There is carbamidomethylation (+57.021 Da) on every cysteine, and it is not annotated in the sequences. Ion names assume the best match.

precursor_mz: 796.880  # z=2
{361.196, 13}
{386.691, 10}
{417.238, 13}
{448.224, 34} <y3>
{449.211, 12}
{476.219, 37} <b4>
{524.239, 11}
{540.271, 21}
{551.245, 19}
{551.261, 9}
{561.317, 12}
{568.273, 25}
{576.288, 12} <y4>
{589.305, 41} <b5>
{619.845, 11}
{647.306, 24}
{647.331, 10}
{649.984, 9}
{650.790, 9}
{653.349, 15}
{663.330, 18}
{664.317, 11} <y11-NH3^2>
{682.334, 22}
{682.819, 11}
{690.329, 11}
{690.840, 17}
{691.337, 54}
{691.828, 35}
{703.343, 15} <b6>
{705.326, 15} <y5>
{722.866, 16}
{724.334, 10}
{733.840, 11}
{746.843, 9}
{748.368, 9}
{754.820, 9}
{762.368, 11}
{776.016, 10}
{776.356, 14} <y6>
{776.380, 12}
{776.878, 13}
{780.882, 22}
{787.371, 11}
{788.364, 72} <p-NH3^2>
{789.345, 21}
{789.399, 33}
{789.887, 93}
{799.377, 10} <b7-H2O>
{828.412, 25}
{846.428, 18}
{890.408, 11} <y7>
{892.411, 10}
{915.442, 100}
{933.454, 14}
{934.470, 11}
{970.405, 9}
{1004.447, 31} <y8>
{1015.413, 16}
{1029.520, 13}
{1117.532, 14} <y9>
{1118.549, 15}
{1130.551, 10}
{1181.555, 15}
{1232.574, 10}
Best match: [-17.0265]-QHLNLNNAEQLCR
Confidence: 99%
Also possible: none found
Molecular formula: C65H105N23O22S
Theoretical neutral mass: 1591.7525 Da
Intensity explained: 25%
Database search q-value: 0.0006
Measured neutral mass: 1591.745 Da
Order not fixed by the main ion series: Q1-N4, L11-R13

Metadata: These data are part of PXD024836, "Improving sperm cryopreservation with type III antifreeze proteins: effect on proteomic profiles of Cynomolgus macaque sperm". Sample details: organism: Macaca fascicularis; material: sperm. Protein digestion was performed with trypsin. For these measurements the instrument was timsTOF Pro.